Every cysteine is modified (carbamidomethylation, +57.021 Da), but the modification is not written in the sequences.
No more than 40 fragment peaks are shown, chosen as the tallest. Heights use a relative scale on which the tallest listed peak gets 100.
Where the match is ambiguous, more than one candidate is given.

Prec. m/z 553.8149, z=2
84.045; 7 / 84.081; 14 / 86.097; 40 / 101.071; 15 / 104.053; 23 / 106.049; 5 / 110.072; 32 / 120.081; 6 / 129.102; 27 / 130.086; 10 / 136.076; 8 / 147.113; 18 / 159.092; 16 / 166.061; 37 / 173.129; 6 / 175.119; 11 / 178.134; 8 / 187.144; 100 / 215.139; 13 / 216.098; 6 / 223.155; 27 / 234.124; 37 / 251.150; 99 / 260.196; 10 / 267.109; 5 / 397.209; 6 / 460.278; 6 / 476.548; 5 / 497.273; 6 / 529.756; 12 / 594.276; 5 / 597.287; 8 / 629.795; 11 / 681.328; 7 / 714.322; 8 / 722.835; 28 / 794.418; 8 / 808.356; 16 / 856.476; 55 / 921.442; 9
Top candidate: LHPLADAELK (confidence 0.99)
Formula: C50H83N13O15
Precursor mass error: +1.9 ppm
Backbone bonds with an ion: 5 of 9
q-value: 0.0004
Residues the ladder does not order: P3-D6, A7-E8
Marked peaks:
m/z 147.11: y1 +K
m/z 260.20: y2 +L
m/z 460.28: y4 +AE
m/z 856.48: y8
m/z 497.27: y9++ +H
m/z 251.15: b2 +LH
m/z 129.10: y1-H2O
m/z 130.09: y1-NH3
m/z 223.16: a2
m/z 397.21: int PLAD
m/z 597.29: int PLADAE
m/z 84.05: imm E-H2O
m/z 84.08: imm K-NH3
m/z 86.10: imm L/I
m/z 110.07: imm H

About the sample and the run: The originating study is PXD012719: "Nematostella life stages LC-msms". Biological source: Nematostella vectensis. Protein cleavage by trypsin. Measured on Q Exactive (HCD).